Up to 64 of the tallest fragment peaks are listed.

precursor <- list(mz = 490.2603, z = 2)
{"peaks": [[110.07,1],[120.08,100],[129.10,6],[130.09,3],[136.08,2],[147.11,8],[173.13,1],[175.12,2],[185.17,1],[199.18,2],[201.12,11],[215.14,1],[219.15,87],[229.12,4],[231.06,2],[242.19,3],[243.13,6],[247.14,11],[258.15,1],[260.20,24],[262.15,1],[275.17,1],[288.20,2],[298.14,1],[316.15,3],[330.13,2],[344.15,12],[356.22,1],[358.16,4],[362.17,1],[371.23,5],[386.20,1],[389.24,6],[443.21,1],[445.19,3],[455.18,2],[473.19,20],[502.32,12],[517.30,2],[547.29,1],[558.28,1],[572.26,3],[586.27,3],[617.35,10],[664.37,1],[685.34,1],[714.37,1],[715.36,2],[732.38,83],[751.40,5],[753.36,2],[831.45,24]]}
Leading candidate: FVDDLELK selected as M+1 [probable, 90%]
Theoretical neutral mass: 977.5070 Da | Explained intensity: 88% | Bond coverage: 7 of 7 | Precursor neutral mass: 978.506 Da (M+1 peak) | Stretches of unproven order: none
Ions assigned: imm. F at 120.08, a_2 at 219.15, y_6 at 732.38, y_2 at 260.20, y_7 at 831.45, internal-DDLE at 473.19, y_4 at 502.32, internal-DDL at 344.15, b_2 at 247.14, y_5 at 617.35, y_1 at 147.11, internal-LE at 243.13, y_1-H2O at 129.10, y_3 at 389.24, y_3-H2O at 371.23, internal-DLE at 358.16, y_1-NH3 at 130.09, y_2-H2O at 242.19, internal-VDD at 330.13, internal-DD at 231.06, y_6-H2O at 714.37, b_3 at 362.17, internal-LEL at 356.22, internal-LE-CO at 215.14, internal-VDDL at 443.21
Further peaks fit a co-eluting peptide: DLSFIEQK/2 at m/z 490.26, with b_2 at 229.12, y_2 at 275.17, b_3 at 316.15, y_4 at 517.30, y_5 at 664.37, y_6 at 751.40

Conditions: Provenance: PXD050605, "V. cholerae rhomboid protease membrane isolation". Taxonomy: Vibrio cholerae O1 biovar El Tor str. N16961. Cells lysed by French Press, membranes pelleted by ultracentrifugation, SDS-PAGE gel cut into 10 bands, in-gel trypsin digestion, nanoLC-MS/MS on Orbitrap Fusion Lumos, data-dependent acquisition. The sample: strain: N16961; material: membrane fraction; fraction: gel band 10. Enzymatic digestion was performed using trypsin. MS instrument: Orbitrap Fusion Lumos.